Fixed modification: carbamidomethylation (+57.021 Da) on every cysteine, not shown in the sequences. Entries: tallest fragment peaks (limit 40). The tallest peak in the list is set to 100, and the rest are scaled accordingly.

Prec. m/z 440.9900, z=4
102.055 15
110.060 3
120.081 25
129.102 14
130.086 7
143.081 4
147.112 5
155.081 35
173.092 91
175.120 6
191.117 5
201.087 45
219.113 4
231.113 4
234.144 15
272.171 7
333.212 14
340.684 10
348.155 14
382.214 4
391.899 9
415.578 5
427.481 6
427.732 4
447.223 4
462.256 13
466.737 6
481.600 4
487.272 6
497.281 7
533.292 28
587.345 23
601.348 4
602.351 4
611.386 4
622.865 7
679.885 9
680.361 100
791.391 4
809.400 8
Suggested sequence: EATTNAPFRLNKKDR - high
PTMs: none
Elemental formula: C75H125N25O24
Calculated monoisotopic mass: 1759.9329 Da
Precursor mass error: -1.2 ppm
Matched intensity: 41%
Bonds covered: 6 of 14
Organism: Homo sapiens
Neutral mass: 1759.931 Da
Peak assignments: a2 at 173.092; b2 at 201.087; imm. F at 120.081; y9(2+) at 587.345; a1 at 102.055; y11(2+) at 679.885; y9(3+) at 391.899; y10(2+) at 622.865; y12(3+) at 487.272; y1 at 175.120; y10(3+) at 415.578

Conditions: Species of origin: Homo sapiens. The proteins were cleaved with trypsin. Fragmentation was done with HCD.